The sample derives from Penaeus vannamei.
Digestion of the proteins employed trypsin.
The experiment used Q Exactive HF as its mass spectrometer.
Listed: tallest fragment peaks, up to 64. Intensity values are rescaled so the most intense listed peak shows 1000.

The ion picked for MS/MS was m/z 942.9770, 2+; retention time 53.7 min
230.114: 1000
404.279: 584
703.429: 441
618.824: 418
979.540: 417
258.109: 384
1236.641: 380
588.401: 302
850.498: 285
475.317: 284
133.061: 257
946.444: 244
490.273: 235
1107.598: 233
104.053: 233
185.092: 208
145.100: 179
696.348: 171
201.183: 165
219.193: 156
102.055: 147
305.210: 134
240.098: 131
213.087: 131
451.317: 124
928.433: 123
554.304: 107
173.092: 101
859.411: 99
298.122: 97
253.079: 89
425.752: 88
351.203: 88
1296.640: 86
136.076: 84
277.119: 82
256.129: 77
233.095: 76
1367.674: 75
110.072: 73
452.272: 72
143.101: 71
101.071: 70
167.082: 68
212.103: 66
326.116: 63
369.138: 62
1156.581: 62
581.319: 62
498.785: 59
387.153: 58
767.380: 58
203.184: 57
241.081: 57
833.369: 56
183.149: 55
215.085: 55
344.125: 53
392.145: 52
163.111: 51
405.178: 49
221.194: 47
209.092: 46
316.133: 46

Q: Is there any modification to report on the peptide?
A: Yes, the peptide carries an iTRAQ 8-plex tag on the N-terminus.

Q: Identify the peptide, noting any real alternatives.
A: (itraq8)-FEDYSPIGTVIEPN (near certain)

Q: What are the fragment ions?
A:
- 102.06: immonium E
- 133.06: y1
- 136.08: immonium Y
- 212.10: y2-H2O
- 213.09: y2-NH3
- 230.11: y2
- 305.21: whole tag
- 452.27: b1
- 581.32: b2
- 696.35: b3
- 859.41: b4
- 928.43: b5-H2O
- 946.44: b5
- 1156.58: b7
- 1296.64: b9-H2O

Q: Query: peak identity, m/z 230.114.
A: The signal at m/z 230.114 is annotated y2: the last 2 residues (PN), charge 1+.